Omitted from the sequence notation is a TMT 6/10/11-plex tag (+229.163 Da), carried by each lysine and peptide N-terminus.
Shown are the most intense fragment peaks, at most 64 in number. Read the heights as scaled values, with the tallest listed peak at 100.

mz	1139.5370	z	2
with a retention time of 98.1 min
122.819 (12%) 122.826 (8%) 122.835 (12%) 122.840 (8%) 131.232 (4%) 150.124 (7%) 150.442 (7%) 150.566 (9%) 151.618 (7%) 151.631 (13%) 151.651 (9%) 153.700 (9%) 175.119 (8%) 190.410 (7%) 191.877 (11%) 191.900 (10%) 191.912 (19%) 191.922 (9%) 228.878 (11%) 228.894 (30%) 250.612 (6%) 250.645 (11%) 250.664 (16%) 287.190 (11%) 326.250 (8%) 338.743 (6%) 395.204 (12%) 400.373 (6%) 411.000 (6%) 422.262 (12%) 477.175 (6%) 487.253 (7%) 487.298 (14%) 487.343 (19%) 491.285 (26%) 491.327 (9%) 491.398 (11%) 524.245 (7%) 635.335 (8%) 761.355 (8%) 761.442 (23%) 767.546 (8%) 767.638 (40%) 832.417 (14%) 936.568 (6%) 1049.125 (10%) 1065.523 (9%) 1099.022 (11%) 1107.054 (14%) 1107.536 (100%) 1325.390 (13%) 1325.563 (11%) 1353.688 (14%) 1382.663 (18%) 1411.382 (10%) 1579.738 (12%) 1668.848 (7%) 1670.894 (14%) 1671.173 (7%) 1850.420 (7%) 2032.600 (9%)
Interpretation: GYGQM[Oxidation]NPLVEYQEEGYR 0.90
Calculated monoisotopic mass: 2277.0575 Da
Explained intensity: 26%
Cleavages seen: 6 of 16
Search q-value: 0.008
Protein: Protein translocase subunit SecA (secA, A0AAP8J252)
Protein positions: 743-759
Species: Lacticaseibacillus rhamnosus
Residues whose order the peaks leave open: Y2-Q4, M5-N6, P7-E13, G15-Y16
Interpreted peaks: precursor-CH4SO 2+ 1107.536, y11 1382.663, b6-CH4SO 832.417, y3 395.204, a2 422.262, y13-CH4SO 1579.738, b1 287.190, y1 175.119, b4 635.335, y4 524.245

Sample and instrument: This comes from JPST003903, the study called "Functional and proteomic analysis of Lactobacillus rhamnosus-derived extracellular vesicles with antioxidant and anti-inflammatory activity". The sample was prepared from Lacticaseibacillus rhamnosus. Experimental condition: strain: BS-Pro-8 (KCTC 15876BP); material: bacterial vesicles (extracellular vesicles and cell-derived vesicles, pooled); method: TMT 6-plex, nano-LC C18, Orbitrap Exploris 480; tmt channels: extracellular vesicles and cell-derived vesicles. Cleaved with trypsin. The fragments were produced by HCD.